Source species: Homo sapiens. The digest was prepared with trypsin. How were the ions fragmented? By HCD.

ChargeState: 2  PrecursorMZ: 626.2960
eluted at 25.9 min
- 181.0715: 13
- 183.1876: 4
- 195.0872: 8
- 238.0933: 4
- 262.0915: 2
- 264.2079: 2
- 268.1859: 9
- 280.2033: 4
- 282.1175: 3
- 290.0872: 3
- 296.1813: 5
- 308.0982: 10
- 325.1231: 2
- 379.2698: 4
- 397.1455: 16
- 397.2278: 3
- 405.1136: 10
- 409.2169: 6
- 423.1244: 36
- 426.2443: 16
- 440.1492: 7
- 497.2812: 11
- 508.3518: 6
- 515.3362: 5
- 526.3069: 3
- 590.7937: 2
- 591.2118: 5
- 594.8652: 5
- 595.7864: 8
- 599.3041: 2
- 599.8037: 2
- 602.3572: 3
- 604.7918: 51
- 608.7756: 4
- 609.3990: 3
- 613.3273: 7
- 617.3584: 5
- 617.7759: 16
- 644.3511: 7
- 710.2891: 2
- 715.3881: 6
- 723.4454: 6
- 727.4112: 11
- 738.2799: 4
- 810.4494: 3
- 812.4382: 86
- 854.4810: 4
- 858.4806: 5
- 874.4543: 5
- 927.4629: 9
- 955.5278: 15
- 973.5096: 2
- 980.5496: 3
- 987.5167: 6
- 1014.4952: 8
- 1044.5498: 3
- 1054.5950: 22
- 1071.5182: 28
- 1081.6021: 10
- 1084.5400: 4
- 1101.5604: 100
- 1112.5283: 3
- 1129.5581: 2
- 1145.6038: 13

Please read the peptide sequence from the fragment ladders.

The uncharged mass of the precursor at m/z 626.2960 (2+) is 1250.577 Da.

y series, reading in from the C-terminus, initial value water plus a proton (19.018):
y? 426.2443: +407.2265 = an unassigned stretch
y? 497.2812: +71.0369 = A
y? 644.3511: +147.0699 = F
y? 715.3881: +71.0370 = A
y? 812.4382: +97.0501 = P
y? 927.4629: +115.0247 = D
y? 1014.4952: +87.0323 = S
y? 1071.5182: +57.0230 = G
MH+ - last y ion: 180.07 = H with the terminal +43.01

b fragments, read from the N-terminus, starting with one proton (1.007):
b1 181.0715: +180.0642 = H with the terminal +43.01
b2 238.0933: +57.0218 = G
b3 325.1231: +87.0298 = S
b4 440.1492: +115.0261 = D

From these steps alone: (carb)-HGSDPAFA<407.2265>.

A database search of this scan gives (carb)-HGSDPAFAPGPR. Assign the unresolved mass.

407.2265 Da is PGPR, whose residues add up to 407.228.
The whole peptide comes to 1250.579 Da, against 1250.577 measured.

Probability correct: 99%
Assignments: [(426.2443, "y4"), (497.2812, "y5"), (644.3511, "y6"), (715.3881, "y7"), (812.4382, "y8"), (927.4629, "y9"), (1014.4952, "y10"), (1071.5182, "y11"), (181.0715, "b1"), (238.0933, "b2"), (325.1231, "b3"), (440.1492, "b4"), (409.2169, "y4-NH3"), (617.7759, "precursor-NH3^2+")]